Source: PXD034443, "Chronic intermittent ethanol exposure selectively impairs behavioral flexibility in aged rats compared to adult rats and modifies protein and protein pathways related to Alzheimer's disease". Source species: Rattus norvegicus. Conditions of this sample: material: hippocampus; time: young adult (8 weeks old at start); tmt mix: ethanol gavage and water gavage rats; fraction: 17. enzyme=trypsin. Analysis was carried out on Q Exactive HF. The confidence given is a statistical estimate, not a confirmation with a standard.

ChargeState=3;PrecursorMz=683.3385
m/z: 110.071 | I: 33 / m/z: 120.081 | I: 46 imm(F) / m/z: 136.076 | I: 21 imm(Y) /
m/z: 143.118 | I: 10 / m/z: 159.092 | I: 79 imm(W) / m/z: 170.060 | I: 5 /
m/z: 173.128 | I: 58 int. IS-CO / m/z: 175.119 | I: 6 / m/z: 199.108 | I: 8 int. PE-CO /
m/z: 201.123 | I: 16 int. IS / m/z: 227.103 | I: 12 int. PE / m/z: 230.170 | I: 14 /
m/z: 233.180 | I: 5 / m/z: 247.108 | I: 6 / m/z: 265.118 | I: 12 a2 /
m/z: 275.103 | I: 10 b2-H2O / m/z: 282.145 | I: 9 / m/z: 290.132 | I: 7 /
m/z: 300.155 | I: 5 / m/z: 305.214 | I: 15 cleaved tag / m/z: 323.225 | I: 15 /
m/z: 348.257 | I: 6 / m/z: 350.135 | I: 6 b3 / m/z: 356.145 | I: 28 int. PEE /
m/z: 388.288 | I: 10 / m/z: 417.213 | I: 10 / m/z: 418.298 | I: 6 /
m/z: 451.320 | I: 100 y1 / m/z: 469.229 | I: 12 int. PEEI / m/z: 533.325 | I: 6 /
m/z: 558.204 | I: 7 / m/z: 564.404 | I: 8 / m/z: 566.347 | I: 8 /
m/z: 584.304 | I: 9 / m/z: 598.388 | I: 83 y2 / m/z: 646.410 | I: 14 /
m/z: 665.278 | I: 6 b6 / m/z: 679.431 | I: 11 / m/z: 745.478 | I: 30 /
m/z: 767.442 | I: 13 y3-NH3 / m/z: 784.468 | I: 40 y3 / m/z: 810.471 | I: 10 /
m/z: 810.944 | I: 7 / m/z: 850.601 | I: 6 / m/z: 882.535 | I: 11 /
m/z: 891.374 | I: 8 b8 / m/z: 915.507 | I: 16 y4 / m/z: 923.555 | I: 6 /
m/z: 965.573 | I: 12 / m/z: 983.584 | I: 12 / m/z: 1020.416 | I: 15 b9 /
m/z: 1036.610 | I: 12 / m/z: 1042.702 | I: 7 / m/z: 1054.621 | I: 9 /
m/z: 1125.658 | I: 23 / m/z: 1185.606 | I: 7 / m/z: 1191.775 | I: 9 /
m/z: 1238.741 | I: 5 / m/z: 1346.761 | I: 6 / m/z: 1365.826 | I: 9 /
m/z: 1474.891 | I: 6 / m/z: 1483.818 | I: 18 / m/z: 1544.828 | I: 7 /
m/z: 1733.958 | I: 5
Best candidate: EYGISDPEEIMWFK(tmtpro)
Probability: 99%
Mods: a TMTpro tag on K14
Calculated monoisotopic mass: 2046.9933 Da
Share of listed intensity explained: 59%
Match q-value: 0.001
Protein: Peroxisomal acyl-coenzyme A oxidase 1 (Acox1, P07872)
Protein positions: 76-89
Observed mass: 2046.994 Da